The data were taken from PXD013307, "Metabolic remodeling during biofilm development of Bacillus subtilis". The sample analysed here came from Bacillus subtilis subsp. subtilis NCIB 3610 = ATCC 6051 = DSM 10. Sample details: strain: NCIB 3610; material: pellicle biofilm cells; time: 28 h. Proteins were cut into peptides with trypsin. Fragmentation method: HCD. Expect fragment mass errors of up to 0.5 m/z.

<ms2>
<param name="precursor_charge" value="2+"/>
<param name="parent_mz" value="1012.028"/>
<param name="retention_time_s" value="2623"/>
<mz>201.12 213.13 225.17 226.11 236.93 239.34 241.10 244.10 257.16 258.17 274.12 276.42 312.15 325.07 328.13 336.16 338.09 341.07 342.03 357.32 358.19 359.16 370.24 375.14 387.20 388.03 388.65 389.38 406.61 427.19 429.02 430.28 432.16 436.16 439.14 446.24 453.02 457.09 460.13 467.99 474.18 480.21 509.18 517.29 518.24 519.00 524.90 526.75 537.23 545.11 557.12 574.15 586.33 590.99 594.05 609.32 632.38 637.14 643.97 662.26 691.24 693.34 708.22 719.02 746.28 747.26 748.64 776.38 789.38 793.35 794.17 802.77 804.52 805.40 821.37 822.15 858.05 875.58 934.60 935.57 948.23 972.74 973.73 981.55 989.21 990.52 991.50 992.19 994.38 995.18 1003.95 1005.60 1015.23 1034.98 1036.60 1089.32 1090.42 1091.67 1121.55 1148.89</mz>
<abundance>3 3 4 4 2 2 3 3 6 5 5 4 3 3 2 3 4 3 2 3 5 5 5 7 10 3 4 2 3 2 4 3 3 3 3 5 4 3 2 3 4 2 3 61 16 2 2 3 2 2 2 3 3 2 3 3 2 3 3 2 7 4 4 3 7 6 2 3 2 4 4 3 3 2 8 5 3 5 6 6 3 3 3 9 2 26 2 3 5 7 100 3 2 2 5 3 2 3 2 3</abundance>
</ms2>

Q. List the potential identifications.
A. {"RTESYAILTLENDAATVR": "99%"}

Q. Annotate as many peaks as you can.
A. b(2)-17 (241.10), y(2)-17 (257.16), y(2) (274.12), y(3)-17 (358.19), a(3) (359.16), b(3)-17 (370.24), y(3) (375.14), b(3) (387.20), b(3) 13C (388.03), b(4)-17 (457.09), b(4) (474.18), y(5) (517.29), y(5) 13C (518.24), a(5) (609.32), y(6) (632.38), b(6)-17 (691.24), b(6) (708.22), y(7) (746.28), a(7) (793.35), b(7) (821.37), precursor-17(2+) (1003.95)

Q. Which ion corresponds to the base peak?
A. The peak at m/z 1003.95 belongs to precursor-17(2+), i.e. the whole peptide after loss of ammonia.

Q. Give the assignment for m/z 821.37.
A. You are looking at b(7) at m/z 821.37, which corresponds to the first 7 residues (RTESYAI), charge 1+.

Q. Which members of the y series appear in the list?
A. y2, y3, y5, y6 and y7.